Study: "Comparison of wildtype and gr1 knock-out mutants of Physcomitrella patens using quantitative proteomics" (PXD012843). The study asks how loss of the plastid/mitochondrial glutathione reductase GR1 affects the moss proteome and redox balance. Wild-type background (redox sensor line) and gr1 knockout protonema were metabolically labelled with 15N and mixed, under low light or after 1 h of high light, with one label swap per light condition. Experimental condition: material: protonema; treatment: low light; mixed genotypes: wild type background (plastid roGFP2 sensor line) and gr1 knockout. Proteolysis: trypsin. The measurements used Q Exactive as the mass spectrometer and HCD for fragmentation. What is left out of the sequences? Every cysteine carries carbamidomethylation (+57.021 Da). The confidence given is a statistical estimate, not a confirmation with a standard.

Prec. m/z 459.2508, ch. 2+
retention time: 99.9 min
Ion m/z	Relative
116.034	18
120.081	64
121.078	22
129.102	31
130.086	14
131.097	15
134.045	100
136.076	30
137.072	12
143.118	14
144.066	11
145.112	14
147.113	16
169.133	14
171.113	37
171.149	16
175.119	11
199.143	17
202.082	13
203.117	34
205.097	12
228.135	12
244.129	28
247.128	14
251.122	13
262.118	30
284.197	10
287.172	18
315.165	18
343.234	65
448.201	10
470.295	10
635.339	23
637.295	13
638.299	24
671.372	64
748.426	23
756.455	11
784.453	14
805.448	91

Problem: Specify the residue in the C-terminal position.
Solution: Aspartate (D)

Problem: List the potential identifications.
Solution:
- KDLISGGLD - almost certain

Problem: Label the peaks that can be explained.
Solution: 116.034: y1-H2O; 134.045: y1; 202.082: internal-SGG; 228.135: internal-GGL; 244.129: b2; 247.128: y2; 315.165: internal-ISGG; 448.201: y5; 470.295: b4; 671.372: b7; 756.455: a8; 784.453: b8

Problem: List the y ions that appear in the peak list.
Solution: y1, y2 and y5.

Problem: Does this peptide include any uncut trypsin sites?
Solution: Number missed: 1, directly after K1.

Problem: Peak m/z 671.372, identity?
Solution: m/z 671.372 is assigned as b7, that is, the first 7 residues (KDLISGG), charge 1+.

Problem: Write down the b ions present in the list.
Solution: b2, b4, b7 and b8.